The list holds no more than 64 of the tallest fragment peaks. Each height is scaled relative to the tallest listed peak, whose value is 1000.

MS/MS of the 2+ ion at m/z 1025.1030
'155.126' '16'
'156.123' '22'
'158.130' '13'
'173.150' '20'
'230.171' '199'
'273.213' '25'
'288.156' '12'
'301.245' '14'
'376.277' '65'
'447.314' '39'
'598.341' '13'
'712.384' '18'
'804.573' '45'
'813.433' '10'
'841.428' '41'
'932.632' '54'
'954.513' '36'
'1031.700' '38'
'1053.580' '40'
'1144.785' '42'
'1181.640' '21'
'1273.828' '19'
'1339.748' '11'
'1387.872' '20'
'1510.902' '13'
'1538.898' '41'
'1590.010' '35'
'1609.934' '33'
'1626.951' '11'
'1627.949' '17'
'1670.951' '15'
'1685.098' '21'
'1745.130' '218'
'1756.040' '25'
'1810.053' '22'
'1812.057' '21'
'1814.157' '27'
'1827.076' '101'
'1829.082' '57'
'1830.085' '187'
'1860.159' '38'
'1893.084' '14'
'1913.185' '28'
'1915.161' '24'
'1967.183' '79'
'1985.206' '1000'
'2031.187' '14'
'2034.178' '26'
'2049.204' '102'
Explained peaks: 376.277 (y1+); 447.314 (y2+); 804.573 (y3+); 932.632 (y4+); 1031.700 (y5+); 1144.785 (y6+); 1273.828 (y7+); 1387.872 (y8+); 1745.130 (y9+); 1860.159 (y10+); 598.341 (b3-CH4SO+); 712.384 (b4-CH4SO+); 841.428 (b5-CH4SO+); 954.513 (b6-CH4SO+); 1053.580 (b7-CH4SO+); 1181.640 (b8-CH4SO+); 1538.898 (b9-CH4SO+); 1609.934 (b10-CH4SO+); 2049.204 (precursor+); 230.171 (intact tag)
Proposed peptide: (+42.01)-M(+15.99)DK(+229.16)NELVQK(+229.16)AK(+229.16) (confidence 99%)
Calculated monoisotopic mass: 2048.1908 Da
Precursor mass error: +0.3 ppm
Intensity explained: 37%
Bonds covered: 10 of 10
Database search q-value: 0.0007
Organism: Homo sapiens
Measured neutral mass: 2048.191 Da

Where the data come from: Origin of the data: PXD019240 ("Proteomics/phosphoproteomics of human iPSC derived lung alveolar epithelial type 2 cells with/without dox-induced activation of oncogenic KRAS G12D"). Source organism: Homo sapiens. Sample details: strain: iPSC line with NKX2-1 GFP and SFTPC tdTomato reporters; material: iPSC-derived alveolar epithelial type 2 cells; genotype: doxycycline-inducible KRAS G12D in AAVS1; extract: whole proteome; tmt mix: doxycycline vs vehicle. The enzyme used for digestion was trypsin. Spectrometer: Q Exactive HF-X. Note that fragments of known charge are reported as if singly charged.